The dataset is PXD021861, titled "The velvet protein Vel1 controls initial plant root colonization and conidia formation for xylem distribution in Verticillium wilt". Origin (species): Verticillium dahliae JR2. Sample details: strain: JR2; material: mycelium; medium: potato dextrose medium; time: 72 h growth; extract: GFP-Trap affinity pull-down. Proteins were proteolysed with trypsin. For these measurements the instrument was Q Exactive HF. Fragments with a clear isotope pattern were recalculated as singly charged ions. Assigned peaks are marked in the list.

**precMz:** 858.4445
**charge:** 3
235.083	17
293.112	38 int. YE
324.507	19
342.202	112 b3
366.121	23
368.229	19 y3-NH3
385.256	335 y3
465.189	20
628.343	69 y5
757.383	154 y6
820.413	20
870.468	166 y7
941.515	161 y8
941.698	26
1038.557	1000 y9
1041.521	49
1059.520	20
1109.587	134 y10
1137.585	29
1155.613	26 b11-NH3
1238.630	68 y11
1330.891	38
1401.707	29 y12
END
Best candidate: LDILFNNAGTLYEAPAIEQDPIR (90%)
Chemical formula: C116H181N29O37
Theoretical neutral mass: 2572.3173 Da
Explained intensity: 90%
Bond coverage: 10 of 22
Organism: Verticillium dahliae
Measured neutral mass: 2572.312 Da